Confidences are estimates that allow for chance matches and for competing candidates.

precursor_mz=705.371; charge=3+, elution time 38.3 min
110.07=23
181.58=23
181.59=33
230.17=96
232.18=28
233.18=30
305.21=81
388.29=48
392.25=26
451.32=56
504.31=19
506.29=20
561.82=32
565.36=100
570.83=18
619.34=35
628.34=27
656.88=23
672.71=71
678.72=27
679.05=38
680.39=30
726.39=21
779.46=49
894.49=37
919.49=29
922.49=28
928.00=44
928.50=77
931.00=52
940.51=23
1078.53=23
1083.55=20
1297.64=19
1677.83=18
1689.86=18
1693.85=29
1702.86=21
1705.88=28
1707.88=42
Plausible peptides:
1. [+304.2071]-SNK[+304.2071]S[+79.9663]DDVDNK[+304.2071]: 99%
PTMs: a TMTpro tag on the N-terminus, a TMTpro tag on K3, phosphorylation on S4 and a TMTpro tag on K10
Formula: C67[13C]21H148N17[15N]6O33P
Calculated mass: 2113.0874 Da
Explained intensity: 41%
Cleavages seen: 7 of 9
Protein match: AP2 domain transcription factor, putative (PF3D7_1239200, Q8I531)
Position in protein: 111-120
Precursor neutral mass: 2113.091 Da
Order not shown by the fragments: K3-D5
What each peak is:
110.07=23 "n/a"
181.58=23 "n/a"
181.59=33 "n/a"
230.17=96 "n/a"
232.18=28 "n/a"
233.18=30 "n/a"
305.21=81 "tag ion"
388.29=48 "n/a"
392.25=26 "b1"
451.32=56 "y1"
504.31=19 "b4-H3PO4++"
506.29=20 "b2"
561.82=32 "b5-H3PO4++"
565.36=100 "y2"
570.83=18 "n/a"
619.34=35 "b6-H3PO4++"
628.34=27 "n/a"
656.88=23 "n/a"
672.71=71 "prec-H3PO4+++"
678.72=27 "n/a"
679.05=38 "n/a"
680.39=30 "y3"
726.39=21 "b8-H3PO4++"
779.46=49 "y4"
894.49=37 "y5"
919.49=29 "n/a"
922.49=28 "n/a"
928.00=44 "n/a"
928.50=77 "n/a"
931.00=52 "n/a"
940.51=23 "n/a"
1078.53=23 "y7-H3PO4"
1083.55=20 "n/a"
1297.64=19 "n/a"
1677.83=18 "n/a"
1689.86=18 "n/a"
1693.85=29 "n/a"
1702.86=21 "n/a"
1705.88=28 "n/a"
1707.88=42 "n/a"

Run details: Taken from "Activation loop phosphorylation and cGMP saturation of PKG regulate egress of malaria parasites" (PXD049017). The sample originates from Plasmodium falciparum 3D7. Recorded for this sample: strain: 3D7; material: schizonts; treatment: compound 2 for 2 h then washout for 15 min; extract: phosphopeptides (SMOAC TiO2 and Fe-NTA), high pH reversed-phase fraction; tmt mix: PKG-GFP control, pkg T695A and pkg T695E lines (rapamycin treated), 3 biological x 2 technical replicates; fraction: 4. Proteins were cut into peptides with trypsin. Instrument: Orbitrap Eclipse, HCD.